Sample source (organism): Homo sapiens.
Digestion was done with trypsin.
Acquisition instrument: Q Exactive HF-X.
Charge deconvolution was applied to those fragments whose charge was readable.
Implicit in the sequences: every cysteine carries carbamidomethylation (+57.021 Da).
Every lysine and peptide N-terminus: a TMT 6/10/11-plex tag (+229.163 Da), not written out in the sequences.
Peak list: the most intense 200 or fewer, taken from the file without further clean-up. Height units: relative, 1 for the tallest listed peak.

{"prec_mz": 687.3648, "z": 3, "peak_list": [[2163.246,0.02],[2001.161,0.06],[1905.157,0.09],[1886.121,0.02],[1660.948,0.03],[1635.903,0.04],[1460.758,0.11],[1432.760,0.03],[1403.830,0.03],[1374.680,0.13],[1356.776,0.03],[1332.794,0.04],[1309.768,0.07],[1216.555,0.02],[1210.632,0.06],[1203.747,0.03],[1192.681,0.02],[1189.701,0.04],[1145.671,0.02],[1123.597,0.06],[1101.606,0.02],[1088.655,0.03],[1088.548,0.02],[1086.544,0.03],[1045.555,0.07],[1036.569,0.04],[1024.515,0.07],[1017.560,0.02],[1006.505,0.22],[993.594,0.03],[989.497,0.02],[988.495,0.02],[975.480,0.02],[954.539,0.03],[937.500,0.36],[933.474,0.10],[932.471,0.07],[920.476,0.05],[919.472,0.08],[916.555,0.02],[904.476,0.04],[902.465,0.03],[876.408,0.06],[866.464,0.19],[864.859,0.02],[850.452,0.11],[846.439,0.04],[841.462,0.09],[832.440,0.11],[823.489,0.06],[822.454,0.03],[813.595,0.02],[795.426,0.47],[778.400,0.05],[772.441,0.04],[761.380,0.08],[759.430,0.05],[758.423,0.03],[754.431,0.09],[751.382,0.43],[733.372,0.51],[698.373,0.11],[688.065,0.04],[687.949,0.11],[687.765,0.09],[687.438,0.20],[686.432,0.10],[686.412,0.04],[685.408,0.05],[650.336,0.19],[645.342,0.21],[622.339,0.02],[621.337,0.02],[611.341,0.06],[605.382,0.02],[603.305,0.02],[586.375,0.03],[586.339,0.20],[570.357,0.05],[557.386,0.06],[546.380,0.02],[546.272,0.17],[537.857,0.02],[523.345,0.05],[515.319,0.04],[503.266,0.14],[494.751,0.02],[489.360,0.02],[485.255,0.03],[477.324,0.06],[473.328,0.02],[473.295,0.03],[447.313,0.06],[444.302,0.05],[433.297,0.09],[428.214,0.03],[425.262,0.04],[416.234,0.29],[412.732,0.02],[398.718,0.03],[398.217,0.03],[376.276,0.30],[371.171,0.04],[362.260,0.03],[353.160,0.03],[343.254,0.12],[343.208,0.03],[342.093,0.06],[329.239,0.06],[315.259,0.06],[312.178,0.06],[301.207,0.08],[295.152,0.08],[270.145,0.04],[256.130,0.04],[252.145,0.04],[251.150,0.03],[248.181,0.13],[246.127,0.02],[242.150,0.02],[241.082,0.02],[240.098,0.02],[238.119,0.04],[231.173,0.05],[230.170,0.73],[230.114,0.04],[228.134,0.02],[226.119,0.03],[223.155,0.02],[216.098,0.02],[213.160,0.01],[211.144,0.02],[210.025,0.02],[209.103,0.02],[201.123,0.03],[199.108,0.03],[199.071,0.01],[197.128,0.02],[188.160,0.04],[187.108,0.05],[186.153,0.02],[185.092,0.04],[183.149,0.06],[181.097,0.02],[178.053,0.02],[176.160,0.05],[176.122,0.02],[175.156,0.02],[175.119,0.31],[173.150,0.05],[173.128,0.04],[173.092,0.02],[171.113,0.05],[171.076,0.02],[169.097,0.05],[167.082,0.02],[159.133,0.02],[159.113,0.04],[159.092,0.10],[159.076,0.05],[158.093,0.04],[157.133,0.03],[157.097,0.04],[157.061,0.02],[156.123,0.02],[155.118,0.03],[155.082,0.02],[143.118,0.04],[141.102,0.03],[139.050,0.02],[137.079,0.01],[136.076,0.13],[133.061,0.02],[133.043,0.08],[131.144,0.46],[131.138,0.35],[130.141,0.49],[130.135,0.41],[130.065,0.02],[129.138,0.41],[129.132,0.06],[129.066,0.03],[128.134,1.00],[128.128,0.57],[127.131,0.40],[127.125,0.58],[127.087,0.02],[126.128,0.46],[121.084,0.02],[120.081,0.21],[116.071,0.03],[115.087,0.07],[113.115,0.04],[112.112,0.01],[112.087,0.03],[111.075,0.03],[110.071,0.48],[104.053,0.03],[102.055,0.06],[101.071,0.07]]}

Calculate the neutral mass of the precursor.
Multiplying (m/z − 1.00728) by 3 gives a neutral mass of 2059.073 Da.

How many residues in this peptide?
Residue count: 17.

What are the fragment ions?
- reporter ion, 128.134
- intact tag, 230.170
- reporter ion, 127.125
- reporter ion, 128.128
- b5-H2O, 733.372
- reporter ion, 130.141
- imm(H), 110.071
- y6, 795.426
- reporter ion, 126.128
- reporter ion, 131.144
- b5, 751.382
- reporter ion, 129.138
- reporter ion, 130.135
- reporter ion, 127.131
- reporter ion, 131.138
- y1, 175.119
- b2, 416.234
- b8-H2O, 1006.505
- imm(F), 120.081
- b4, 650.336
- y7, 866.464
- b3, 503.266
- y5, 698.373
- b6-H2O, 832.440
- b6, 850.452
- imm(W), 159.092
- b7-H2O, 919.472
- y2-NH3, 295.152
- b1, 301.207
- b8, 1024.515
- y11, 1210.632
- y4, 611.341
- reporter ion, 129.132
- y2, 312.178
- intact tag 13C, 231.173
- y6-NH3, 778.400
- internal VA, 171.113
- internal VS, 187.108
- b7-H2O 13C, 920.476
- internal AP, 169.097
- internal PS, 185.092
- y3, 425.262
- internal VS-CO, 159.113
- y1-NH3, 158.093
- internal PSW, 371.171
- y9, 1036.569
- internal PS-CO, 157.097
- internal APS-H2O, 238.119
- internal APS, 256.130
- internal VA-CO, 143.118
- internal TV-CO, 173.128
- internal LH, 251.150
- a6, 822.454
- y6++, 398.217
- internal AP-CO, 141.102
- imm(R-NH3), 112.087
- imm(H) 13C, 111.075
- b3-H2O, 485.255
- internal PSW-H2O, 353.160
- internal TV, 201.123
- internal VAA, 242.150
- a4, 622.339
- y1 13C, 176.122
- internal LH-CO, 223.155
- internal PS-H2O, 167.082
- imm(F) 13C, 121.084

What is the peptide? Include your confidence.
  AN[Deamidated]SFTVSSVAAPSWLHR (prob. 99%)

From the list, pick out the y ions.
y1, y2, y3, y4, y5, y6, y7, y9 and y11.

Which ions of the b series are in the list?
b1, b2, b3, b4, b5, b6 and b8.

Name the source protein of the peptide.
Vigilin (HDLBP, Q00341), residues 361 to 377.

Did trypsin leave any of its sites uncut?
Missed sites: 0.